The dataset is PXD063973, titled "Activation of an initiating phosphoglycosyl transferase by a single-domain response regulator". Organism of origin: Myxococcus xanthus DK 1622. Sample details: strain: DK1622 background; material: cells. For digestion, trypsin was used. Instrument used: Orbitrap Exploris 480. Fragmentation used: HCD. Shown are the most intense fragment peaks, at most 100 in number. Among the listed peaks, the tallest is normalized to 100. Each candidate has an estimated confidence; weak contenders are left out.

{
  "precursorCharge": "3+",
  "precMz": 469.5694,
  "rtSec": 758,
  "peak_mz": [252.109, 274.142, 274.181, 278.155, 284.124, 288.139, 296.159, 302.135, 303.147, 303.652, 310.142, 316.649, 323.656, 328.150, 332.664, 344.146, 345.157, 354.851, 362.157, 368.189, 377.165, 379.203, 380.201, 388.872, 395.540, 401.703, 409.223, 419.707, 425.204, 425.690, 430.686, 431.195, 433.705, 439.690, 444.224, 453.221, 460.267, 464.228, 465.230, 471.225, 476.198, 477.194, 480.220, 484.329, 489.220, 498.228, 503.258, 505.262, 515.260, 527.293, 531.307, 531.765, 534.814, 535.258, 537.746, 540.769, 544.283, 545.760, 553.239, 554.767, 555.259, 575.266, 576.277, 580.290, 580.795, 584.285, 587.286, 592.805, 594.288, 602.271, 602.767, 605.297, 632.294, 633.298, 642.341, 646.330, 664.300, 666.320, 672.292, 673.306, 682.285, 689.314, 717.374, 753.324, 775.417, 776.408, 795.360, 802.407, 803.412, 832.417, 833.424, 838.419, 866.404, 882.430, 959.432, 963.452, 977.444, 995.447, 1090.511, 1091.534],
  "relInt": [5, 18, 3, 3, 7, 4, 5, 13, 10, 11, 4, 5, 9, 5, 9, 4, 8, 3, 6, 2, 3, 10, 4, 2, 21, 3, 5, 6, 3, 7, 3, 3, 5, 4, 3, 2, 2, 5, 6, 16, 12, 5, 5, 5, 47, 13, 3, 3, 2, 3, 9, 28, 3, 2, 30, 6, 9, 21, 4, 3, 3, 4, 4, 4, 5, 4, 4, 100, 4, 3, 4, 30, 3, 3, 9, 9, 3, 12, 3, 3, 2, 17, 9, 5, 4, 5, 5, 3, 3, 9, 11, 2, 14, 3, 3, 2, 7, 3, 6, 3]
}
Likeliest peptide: SHHNVGGLPETMK [fairly confident, 90%]
Chemical formula: C59H95N19O19S | Matched intensity: 18% | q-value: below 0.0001 | From protein: GMP synthase [glutamine-hydrolyzing] (guaA, Q1D5W6) | Protein's organism: Myxococcus xanthus | Precursor neutral mass: 1405.686 Da | Order not fixed by the main ion series: S1-H3, P9-E10, M12-K13
Annotation: [(278.155, "y(2)"), (288.139, "b(5)^2+"), (303.147, "y(5)^2+"), (316.649, "b(6)^2+"), (344.146, "b(3)-18"), (345.157, "b(7)^2+"), (362.157, "b(3)"), (379.203, "y(3)"), (401.703, "b(8)^2+"), (476.198, "b(4)"), (575.266, "b(5)"), (587.286, "y(5)-18"), (605.297, "y(5)"), (632.294, "b(6)"), (672.292, "b(7)-17"), (689.314, "b(7)"), (775.417, "y(7)"), (802.407, "b(8)"), (832.417, "y(8)"), (882.430, "b(9)-17")]